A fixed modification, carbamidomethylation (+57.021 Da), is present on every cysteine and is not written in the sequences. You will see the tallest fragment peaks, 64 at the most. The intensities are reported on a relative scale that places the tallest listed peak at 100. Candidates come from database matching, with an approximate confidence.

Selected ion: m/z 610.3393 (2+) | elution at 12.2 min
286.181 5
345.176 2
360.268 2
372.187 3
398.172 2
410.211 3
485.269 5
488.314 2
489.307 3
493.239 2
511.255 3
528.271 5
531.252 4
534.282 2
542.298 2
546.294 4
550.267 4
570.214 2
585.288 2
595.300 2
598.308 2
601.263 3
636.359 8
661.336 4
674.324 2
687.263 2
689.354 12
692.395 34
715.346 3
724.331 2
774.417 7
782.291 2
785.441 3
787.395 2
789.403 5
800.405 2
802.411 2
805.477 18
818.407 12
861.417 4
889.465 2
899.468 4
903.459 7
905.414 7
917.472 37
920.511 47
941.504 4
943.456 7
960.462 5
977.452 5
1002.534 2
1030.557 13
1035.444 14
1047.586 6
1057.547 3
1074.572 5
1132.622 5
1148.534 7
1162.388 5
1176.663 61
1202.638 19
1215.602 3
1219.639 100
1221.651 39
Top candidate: AGKDLGFEVIK(carb)
Match probability: 0.75
Could also be: (carb)-AGKDLGFEVIK [0.05]; AGK(carb)DLGFEVIK [0.05]
Positional isomers that this scan does not fully resolve.
Peak assignments, taking the likeliest candidate:
y2-NH3 286.18
b4 372.19
b5 485.27
b6 542.30
b7 689.35
b8-H2O 800.41
b8 818.41
b9-H2O 899.47
b9 917.47
b10 1030.56
y9-NH3 1074.57

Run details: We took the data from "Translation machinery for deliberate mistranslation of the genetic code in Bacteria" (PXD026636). Derived from Escherichia coli. The study examines whether an unusual prolyl-tRNA synthetase isoform (ProRSx) and its tRNA (tRNAProA), found mainly in plant-pathogenic Streptomyces, let cells read GCU alanine codons as proline. A GFP-mCherry reporter protein was purified from Escherichia coli and analysed by mass spectrometry to detect Ala→Pro substitutions. The sample: material: affinity-purified GFP-mCherry reporter protein; extract: trypsin and chymotrypsin digest. Digestion of the proteins employed trypsin. MS instrument: timsTOF Pro.